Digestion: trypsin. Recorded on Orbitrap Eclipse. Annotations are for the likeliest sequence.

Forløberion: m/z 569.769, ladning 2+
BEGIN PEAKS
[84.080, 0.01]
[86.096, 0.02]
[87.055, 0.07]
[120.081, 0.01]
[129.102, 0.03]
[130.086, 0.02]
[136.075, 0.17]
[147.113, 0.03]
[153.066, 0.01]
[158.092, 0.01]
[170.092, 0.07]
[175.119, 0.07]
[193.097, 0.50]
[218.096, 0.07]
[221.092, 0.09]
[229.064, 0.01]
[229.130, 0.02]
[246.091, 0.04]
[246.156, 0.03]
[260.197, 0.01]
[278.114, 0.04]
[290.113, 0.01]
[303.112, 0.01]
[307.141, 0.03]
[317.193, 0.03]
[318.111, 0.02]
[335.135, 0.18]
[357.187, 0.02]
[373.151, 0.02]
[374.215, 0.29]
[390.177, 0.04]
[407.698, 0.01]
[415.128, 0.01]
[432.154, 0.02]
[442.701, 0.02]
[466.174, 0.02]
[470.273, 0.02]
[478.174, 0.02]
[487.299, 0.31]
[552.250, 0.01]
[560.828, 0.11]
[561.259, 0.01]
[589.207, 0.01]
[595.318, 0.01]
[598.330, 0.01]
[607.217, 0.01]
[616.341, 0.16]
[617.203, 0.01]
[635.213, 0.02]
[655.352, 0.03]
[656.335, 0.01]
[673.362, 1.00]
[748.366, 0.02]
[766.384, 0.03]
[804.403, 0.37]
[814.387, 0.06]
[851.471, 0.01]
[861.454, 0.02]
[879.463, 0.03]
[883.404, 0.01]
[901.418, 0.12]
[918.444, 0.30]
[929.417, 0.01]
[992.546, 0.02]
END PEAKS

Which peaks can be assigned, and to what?
y1+ +R (175.119), y2+ +A (246.156), y3+ +A (317.193), y4+ +G (374.215), y5+ +I (487.299), y6+ +E (616.341), y7+ +G (673.362), y8+ +M (804.403), y9+ +N (918.444), b2+ +GY (221.092), b3+ +N (335.135), b4+ +M (466.174), y1-NH3+ (158.092), y2-NH3+ (229.130), y4-NH3+ (357.187), y5-NH3+ (470.273), y6-H2O+ (598.330), y7-H2O+ (655.352), y7-NH3+ (656.335), y9-NH3+ (901.418), b3-NH3+ (318.111), b6-NH3+ (635.213), a2+ (193.097), a3+ (307.141), precursor-NH3++ (561.259), NM-CO internal (218.096), NM internal (246.091), YN internal (278.114), NMG internal (303.112), NMGE internal (432.154), immonium L/I (86.096), immonium N (87.055), immonium Y (136.075)

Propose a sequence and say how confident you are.
GYNMGEIGAAR
Estimated confidence: firm, 99%
Runners-up: none

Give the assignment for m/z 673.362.
That's y7+ at m/z 673.362, in other words the last 7 residues (GEIGAAR), charge 1+.

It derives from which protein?
Protein TOC75, chloroplastic (TOC75, Q43715, Pisum sativum), residues 716 to 726; the same sequence is also encoded elsewhere (other genes: 1).